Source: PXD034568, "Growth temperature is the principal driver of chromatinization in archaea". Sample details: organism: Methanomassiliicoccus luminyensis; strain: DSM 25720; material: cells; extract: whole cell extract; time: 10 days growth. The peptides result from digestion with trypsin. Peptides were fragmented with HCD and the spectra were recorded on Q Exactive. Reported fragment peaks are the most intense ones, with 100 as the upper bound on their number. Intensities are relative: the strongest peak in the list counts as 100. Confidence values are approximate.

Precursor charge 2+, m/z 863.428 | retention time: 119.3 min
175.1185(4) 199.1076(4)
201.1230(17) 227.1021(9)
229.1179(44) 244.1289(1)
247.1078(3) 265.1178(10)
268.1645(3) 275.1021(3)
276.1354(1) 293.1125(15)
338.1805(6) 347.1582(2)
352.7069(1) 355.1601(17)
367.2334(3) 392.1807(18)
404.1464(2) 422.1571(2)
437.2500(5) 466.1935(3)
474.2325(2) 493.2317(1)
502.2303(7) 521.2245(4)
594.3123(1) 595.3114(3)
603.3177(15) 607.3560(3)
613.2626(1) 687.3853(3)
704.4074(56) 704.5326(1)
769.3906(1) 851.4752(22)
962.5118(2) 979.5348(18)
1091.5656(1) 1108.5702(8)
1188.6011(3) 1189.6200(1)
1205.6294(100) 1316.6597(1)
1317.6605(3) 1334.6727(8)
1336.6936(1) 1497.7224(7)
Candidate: VEYEPEQFPGLVYR 99%
Theoretical neutral mass: 1724.8410 Da
Explained intensity: 94%
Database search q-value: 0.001
Precursor neutral mass: 1724.841 Da
Matched peaks: y1 175.12, int. EP-28 199.11, a2 201.12, int. EP 227.10, b2 229.12, int. EY-28 265.12, int. PGL 268.16, int. EY-18 275.10, int. QF 276.14, int. EY 293.11, y2 338.18, int. PEQ 355.16, int. PGLV 367.23, b3 392.18, int. EYE-18 404.15, int. EYE 422.16, y3 437.25, a4 493.23, int. PEQF 502.23, b4 521.22, y10-18^2+ 594.31, y10^2+ 603.32, y5 607.36, y6-17 687.39, y6 704.41, y7 851.48, y8-17 962.51, y8 979.53, y9 1108.57, y10-17 1188.60, y10 1205.63, y11-18 1316.66, y11 1334.67, y12 1497.72